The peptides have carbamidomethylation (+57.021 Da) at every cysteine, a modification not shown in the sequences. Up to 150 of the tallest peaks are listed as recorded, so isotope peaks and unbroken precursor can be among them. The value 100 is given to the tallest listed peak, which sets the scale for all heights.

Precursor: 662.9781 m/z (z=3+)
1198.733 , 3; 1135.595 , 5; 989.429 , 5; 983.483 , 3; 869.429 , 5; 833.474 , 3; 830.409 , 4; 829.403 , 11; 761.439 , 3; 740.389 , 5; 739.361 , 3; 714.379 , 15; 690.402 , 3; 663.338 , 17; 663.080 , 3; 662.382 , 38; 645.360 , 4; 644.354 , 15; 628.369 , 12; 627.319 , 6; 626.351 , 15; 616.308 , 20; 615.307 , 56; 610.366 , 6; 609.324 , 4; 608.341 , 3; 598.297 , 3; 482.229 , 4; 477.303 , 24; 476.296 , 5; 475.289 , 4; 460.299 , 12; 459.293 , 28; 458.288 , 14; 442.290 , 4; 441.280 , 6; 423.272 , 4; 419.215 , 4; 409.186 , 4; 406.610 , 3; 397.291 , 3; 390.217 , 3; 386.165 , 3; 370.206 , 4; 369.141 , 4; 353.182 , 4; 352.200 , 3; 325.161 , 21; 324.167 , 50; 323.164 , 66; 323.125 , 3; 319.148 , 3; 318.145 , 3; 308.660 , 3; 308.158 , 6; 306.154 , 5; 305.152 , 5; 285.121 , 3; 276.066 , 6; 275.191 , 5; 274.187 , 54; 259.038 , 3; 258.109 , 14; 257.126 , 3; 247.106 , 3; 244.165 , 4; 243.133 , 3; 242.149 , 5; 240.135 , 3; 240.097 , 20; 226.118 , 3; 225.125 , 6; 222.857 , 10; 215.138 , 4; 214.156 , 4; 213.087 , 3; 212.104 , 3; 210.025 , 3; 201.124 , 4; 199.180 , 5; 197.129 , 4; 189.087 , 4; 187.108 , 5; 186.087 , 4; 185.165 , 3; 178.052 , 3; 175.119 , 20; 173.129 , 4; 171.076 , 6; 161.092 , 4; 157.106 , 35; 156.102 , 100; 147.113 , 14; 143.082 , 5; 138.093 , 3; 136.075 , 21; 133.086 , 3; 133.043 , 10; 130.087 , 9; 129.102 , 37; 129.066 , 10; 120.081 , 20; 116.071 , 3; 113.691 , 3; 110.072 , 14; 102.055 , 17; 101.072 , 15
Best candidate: QIQQELEQCDVPEDVR via the M+1 peak
Reliability: strong, 85%
Not ruled out: none of these, very weak, 15%
Calculated monoisotopic mass: 1984.9160 Da
Matched intensity: 26%
Cleavages seen: 11 of 15
Species: Homo sapiens
Neutral mass: 1985.912 Da (M+1 peak)
Residues the ladder does not order: Q1-I2, Q4-E5, P12-D14
Interpreted peaks: 101.072 [a1]; 102.055 [Imm-E]; 133.043 [Imm-C(cam)]; 175.119 [y1]; 214.156 [a2]; 225.125 [b2-17]; 242.149 [b2]; 274.187 [y2]; 275.191 [y2 isotope]; 308.158 [y5^2+]; 308.660 [y5^2+ isotope]; 352.200 [b3-18]; 353.182 [b3-17]; 370.206 [b3]; 386.165 [internal QQE]; 615.307 [y5]; 616.308 [y5 isotope]; 627.319 [b5]; 714.379 [y6]; 740.389 [b6]; 829.403 [y7]; 830.409 [y7 isotope]; 869.429 [b7]; 989.429 [y8]

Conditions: Taxon: Homo sapiens. The proteins were cleaved with trypsin. Note that fragmentation was by HCD.